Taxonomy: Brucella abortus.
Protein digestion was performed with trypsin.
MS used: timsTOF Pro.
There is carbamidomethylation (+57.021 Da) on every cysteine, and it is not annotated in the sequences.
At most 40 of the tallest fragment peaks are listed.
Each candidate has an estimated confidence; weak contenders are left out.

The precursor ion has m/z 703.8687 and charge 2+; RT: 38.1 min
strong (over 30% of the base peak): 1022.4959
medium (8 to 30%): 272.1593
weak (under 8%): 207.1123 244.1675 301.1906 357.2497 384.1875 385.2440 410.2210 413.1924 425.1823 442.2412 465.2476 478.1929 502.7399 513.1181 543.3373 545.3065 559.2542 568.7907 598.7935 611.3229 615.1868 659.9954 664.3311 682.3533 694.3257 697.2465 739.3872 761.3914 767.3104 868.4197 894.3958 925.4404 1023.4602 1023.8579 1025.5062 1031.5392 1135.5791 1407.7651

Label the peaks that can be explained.
1022.4959,y(10)
272.1593,b(3)
385.2440,b(4)
1135.5791,y(11)
739.3872,y(7)
925.4404,y(9)
244.1675,y(2)
301.1906,y(3)
357.2497,a(4)
611.3229,y(5)
868.4197,y(8)
502.7399,y(10)-18(2+)
682.3533,y(6)
559.2542,PGEGAF internal

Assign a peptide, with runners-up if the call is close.
1. TGILPGEGAFYGPK (confidence 99%)

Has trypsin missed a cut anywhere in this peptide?
None were missed.